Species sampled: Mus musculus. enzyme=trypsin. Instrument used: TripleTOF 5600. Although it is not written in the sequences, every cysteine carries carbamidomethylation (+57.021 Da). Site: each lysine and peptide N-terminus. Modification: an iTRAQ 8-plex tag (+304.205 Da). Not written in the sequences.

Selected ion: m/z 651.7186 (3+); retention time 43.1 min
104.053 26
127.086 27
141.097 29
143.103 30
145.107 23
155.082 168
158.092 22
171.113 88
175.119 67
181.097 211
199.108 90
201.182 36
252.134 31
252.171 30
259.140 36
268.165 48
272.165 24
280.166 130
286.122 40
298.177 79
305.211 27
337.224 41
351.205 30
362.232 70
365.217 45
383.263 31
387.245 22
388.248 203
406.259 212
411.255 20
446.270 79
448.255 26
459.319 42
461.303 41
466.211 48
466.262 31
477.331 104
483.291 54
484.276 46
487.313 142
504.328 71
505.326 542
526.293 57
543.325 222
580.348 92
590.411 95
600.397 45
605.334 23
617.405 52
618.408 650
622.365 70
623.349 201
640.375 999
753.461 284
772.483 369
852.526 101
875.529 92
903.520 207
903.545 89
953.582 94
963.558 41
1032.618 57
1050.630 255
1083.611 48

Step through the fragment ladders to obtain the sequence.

With a charge of 3+, the precursor at m/z 651.7186 amounts to 1952.134 Da as a neutral molecule.

In the y series, reading runs from the C-terminus and begins at water plus a proton (19.018):
y1 175.119: +156.101 = R
y 446.270: +271.151 = residues not identified by this step
y 543.325: +97.055 = P
y 640.375: +97.050 = P
y 753.461: +113.086 = L/I
y 852.526: +99.065 = V
y 953.582: +101.056 = T
y 1050.630: +97.048 = P
MH+ exceeds the last y ion by 902.51, corresponding to residues not identified by this step

b-ion series, N-terminus onward, starting at 1.007 (a proton):
b1 406.259: +405.252 = T with the terminal +304.21
b2 505.326: +99.067 = V
b3 618.408: +113.082 = L/I
b5 772.483: +154.075 = maybe G + P; order not shown
b6 903.520: +131.037 = M

These singly charged ions give only part of the sequence: TVL[154.075 Da]MPTVLPP[271.151 Da]R. L is written for L/I.

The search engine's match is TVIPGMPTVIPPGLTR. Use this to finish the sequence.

The gap of 154.075 is PG, calculated 154.074.
The gap of 271.151 is GLT, calculated 271.153.
Peptide mass: 1952.144 Da (calculated).

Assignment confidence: 99%
Fragment annotation: immonium M at 104.053; int PG-CO at 127.086; int PG at 155.082; y1-NH3 at 158.092; int GL at 171.113; y1 at 175.119; int PT-H2O at 181.097; int PT at 199.108; int PPG at 252.134; y2-NH3 at 259.140; int IPG at 268.165; y5++ at 272.165; int PTV-H2O at 280.166; int PGM at 286.122; int PTV at 298.177; whole tag at 305.211; int IPPG at 365.217; b1 at 406.259; int PTVI at 411.255; y4 at 446.270; int PPGLT at 466.262; a2 at 477.331; b2-H2O at 487.313; b2 at 505.326; y5-NH3 at 526.293; y5 at 543.325; a3 at 590.411; b3-H2O at 600.397; b3 at 618.408; y6-H2O at 622.365; y6-NH3 at 623.349; y6 at 640.375; y7 at 753.461; b5 at 772.483; y8 at 852.526; a6 at 875.529; b6 at 903.520; y9 at 953.582; y10-H2O at 1032.618; y10 at 1050.630; b8-H2O at 1083.611